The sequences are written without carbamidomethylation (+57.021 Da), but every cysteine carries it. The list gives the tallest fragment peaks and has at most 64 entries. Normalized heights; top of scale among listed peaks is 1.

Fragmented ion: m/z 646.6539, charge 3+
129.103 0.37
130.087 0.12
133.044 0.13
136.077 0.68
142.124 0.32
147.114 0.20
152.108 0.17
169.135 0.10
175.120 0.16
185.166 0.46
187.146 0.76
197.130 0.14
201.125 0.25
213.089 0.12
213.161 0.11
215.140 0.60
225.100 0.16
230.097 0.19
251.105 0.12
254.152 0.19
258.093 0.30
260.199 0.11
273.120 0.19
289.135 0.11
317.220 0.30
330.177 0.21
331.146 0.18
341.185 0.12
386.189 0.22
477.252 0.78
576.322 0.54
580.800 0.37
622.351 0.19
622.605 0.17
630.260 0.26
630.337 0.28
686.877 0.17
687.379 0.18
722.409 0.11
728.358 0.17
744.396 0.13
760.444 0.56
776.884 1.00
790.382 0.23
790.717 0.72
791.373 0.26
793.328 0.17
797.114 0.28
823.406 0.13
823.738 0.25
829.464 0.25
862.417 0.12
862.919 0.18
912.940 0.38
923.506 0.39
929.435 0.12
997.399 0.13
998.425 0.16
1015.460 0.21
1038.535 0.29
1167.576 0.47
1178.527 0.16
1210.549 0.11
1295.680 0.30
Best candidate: LTGNPCKEDYLAVCGLK
How sure: 0.99
Chemical formula: C83H136N22O27S2
Matched intensity: 65%
Backbone bonds with an ion: 14 of 16
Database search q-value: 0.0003
Stretches of unproven order: G3-N4, L11-A12
Fragment annotation:
129.103,y1-H2O
130.087,y1-NH3
133.044,Imm-C(cam)
136.077,Imm-Y
147.114,y1
187.146,a2
197.130,b2-H2O
215.140,b2
230.097,internal-PC-CO
254.152,b3-H2O
258.093,internal-PC
260.199,y2
273.120,internal-TGN
289.135,internal-CK
317.220,y3
331.146,internal-AVC
386.189,internal-PCK
477.252,y4
576.322,y5
630.260,internal-PCKED
630.337,y6-NH3
728.358,y12^2+
760.444,y7
776.884,y13^2+
793.328,internal-PCKEDY
862.417,y15^2+
862.919,y15^2+ M+1
912.940,y16^2+
923.506,y8
998.425,b9-NH3
1015.460,b9
1038.535,y9
1167.576,y10
1178.527,b10
1295.680,y11

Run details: Digest: trypsin. Instrument: Orbitrap Exploris 480; fragmentation: HCD.